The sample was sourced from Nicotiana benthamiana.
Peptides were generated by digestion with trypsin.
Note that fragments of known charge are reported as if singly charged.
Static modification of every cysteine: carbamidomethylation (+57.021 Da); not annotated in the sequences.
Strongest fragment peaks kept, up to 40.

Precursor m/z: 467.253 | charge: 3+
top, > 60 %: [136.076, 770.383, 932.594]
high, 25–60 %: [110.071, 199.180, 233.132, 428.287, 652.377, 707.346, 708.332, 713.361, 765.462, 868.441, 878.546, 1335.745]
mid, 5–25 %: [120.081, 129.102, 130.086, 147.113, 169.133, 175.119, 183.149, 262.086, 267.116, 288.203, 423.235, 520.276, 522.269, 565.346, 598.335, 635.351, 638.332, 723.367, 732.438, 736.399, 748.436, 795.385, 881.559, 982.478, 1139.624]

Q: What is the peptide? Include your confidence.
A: M[+15.9949]ITCLLSHPLAK - 0.99

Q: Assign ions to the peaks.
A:
- y1, 147.11
- y4, 428.29
- y5, 565.35
- y6, 652.38
- y7, 765.46
- y8, 878.55
- y10, 1139.62
- y1-H2O, 129.10
- y1-NH3, 130.09
- y6-NH3, 635.35
- y7-NH3, 748.44
- a2, 233.13
- H immonium, 110.07

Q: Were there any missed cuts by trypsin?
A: No missed cleavages.

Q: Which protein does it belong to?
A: Uncharacterized protein LOC104214688 isoform X1 (LOC104214688, A0A1U7VK44, Nicotiana sylvestris), residues 447 to 458 (shared; other genes: 4).